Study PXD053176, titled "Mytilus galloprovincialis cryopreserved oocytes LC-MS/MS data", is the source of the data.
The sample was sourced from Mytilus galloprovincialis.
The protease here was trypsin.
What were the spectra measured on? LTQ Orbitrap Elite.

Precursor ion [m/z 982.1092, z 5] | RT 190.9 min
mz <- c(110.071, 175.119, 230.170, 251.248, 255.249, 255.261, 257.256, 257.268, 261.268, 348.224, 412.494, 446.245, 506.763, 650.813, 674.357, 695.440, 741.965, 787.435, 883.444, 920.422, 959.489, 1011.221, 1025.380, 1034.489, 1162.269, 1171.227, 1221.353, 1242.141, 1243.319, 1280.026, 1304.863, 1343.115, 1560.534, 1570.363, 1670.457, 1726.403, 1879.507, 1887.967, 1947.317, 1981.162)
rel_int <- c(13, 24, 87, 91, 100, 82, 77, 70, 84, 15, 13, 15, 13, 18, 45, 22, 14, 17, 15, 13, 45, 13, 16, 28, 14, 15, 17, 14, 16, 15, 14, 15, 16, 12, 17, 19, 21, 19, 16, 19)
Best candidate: (+229.16)-SEIDLGDIK(+229.16)DEFQQLYEK(+229.16)PLEEAVESEC(+57.02)GGDYK(+229.16)R
ID confidence: 0.60
Next best: other - 0.40
Precursor neutral mass: 4905.510 Da
Peak labels: y1+ 175.12, cleaved tag 230.17, y3++ 348.22, b2+ 446.25, y9++ 650.81, b4+ 674.36, y3+ 695.44, b5+ 787.44, y14-H2O++ 920.42, b7+ 959.49, y16++ 1034.49